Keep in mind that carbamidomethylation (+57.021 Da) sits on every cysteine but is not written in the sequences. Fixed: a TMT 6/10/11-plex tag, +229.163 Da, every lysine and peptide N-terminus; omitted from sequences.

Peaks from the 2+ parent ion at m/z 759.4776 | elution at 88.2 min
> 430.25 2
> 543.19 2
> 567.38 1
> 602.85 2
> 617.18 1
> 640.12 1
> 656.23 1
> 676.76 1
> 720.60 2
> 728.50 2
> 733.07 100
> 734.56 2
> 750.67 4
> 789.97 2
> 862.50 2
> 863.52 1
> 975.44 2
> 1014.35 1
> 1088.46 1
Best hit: SLLLNMLQK
Probability: 90%
Calculated mass: 1516.9417 Da
Precursor mass error: -0.7 ppm
Explained intensity: 5%
Bond coverage: 2 of 8
Protein: CBP80/20-dependent translation initiation factor (Ctif, Q6PEE2)
Organism: Mus musculus
Measured neutral mass: 1516.941 Da
Order not shown by the fragments: S1-L3, N5-K9
Interpreted peaks:
- 862.50: y5
- 863.52: y5 M+1
- 975.44: y6

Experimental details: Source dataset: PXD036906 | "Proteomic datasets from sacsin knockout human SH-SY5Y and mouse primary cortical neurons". The sample analysed here came from Mus musculus. Digested with trypsin. Ions fragmented via CID. Fragment m/z values are accurate only to about 0.5.